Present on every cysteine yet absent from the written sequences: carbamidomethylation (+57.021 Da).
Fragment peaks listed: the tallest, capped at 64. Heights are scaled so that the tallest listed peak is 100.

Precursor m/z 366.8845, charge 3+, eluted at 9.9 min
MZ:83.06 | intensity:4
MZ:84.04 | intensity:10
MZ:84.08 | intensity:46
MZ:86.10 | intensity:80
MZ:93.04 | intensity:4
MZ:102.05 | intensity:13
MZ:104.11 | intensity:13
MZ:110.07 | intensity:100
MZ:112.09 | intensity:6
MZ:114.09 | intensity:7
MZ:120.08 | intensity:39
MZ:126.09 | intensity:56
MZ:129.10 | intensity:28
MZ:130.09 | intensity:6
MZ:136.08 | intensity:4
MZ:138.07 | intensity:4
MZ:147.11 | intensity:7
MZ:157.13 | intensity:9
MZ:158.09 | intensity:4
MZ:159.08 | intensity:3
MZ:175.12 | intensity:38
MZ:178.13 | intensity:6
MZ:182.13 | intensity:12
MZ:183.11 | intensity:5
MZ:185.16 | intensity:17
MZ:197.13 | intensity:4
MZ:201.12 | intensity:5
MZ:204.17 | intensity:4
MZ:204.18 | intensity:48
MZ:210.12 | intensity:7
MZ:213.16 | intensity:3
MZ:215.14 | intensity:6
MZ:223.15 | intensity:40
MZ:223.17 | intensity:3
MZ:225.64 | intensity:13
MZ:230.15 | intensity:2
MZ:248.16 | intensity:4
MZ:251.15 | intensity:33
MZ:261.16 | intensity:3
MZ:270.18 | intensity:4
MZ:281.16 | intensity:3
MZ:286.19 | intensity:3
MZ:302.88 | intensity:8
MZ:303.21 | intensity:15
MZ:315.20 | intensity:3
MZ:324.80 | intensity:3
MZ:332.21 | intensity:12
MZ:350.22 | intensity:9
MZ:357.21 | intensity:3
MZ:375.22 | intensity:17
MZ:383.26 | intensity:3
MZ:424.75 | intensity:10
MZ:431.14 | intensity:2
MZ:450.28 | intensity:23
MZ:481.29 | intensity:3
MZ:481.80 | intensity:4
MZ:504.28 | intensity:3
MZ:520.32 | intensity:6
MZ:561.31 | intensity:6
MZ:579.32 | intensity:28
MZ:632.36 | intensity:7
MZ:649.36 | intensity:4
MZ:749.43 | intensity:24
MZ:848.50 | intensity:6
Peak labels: 175.12 y1, 303.21 y2, 450.28 y3, 225.64 y3(2+), 579.32 y4, 749.43 y5, 375.22 y5(2+), 848.50 y6, 424.75 y6(2+), 481.29 y7(2+), 251.15 b2, 350.22 b3, 520.32 b4, 649.36 b5, 158.09 y1-NH3, 286.19 y2-NH3, 561.31 y4-H2O, 281.16 y4-H2O(2+), 332.21 b3-H2O, 223.15 a2, 185.16 int(IV-CO), 213.16 int(IV), 270.18 int(VK[Acetyl]), 383.26 int(IVK[Acetyl]), 84.04 Imm-E-H2O, 84.08 Imm-K-NH3, 86.10 Imm-L/I, 102.05 Imm-E, 110.07 Imm-H, 112.09 Imm-R-NH3, 120.08 Imm-F, 126.09 Imm-K(ac)-NH3
Peptide: HIVK[Acetyl]EFKR 0.99
Formula: C51H83N15O12
Mass error: -2.6 ppm
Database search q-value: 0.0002
Protein: Stress-70 protein, mitochondrial (Hspa9, P38647)
Location: 285-292
Taxon: Mus musculus
Order not fixed by the main ion series: none

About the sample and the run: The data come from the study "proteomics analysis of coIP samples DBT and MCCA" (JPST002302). Sample: Mus musculus. Recorded for this sample: genotype: wild type; treatment: anti-DBT antibody pull-down. Digest: trypsin. Data were collected with HCD fragmentation on Q Exactive.